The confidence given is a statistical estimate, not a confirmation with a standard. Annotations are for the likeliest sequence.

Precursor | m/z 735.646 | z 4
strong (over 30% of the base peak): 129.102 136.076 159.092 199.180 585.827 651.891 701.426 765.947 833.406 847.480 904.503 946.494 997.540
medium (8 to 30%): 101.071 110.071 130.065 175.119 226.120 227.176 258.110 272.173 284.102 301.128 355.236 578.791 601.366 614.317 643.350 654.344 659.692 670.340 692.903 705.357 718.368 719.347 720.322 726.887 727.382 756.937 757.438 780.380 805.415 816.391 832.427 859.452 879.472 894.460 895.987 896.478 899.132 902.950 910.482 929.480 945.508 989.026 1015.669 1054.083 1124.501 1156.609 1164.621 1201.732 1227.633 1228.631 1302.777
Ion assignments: y9 1015.669, y11 1201.732, y11++ 601.366, y12 1302.777, y12++ 651.891, y13++ 701.426, y14++ 765.947, y15++ 847.480, y16++ 904.503, y17++ 997.540, y18++ 1054.083, b2 227.176, b3 355.236, b6 670.340, b7 833.406, b8 946.494, y1-H2O 129.102, y14-H2O++ 756.937, y14-NH3++ 757.438, y16-NH3++ 895.987, y17-NH3++ 989.026, a2 199.180, a7 805.415, int(QE) 258.110, int(WN) 301.128, imm. Q 101.071, imm. Y 136.076, imm. W 159.092
Suggested sequence: ILQEEGYIWNYEVTGEGSKKQIKVK (0.99)
Molecular formula: C134H211N33O41 | Theoretical neutral mass: 2938.5440 Da | Cleavages seen: 12 of 24 | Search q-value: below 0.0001 | From protein: Small ribosomal subunit protein uS8 (rpsH, B2UQM4) | Protein positions: 40-64 | Measured neutral mass: 2938.555 Da | Residues the ladder does not order: E4-G6, G15-E16, G17-K25

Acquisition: Origin (species): Akkermansia muciniphila ATCC BAA-835. Recorded for this sample: strain: MucT (ATCC BAA-835); material: cells; medium: basal medium; treatment: vehicle control; time: 21 h. The peptides come from proteins digested with trypsin. The spectra come from Orbitrap Exploris 480, and fragmentation was by HCD.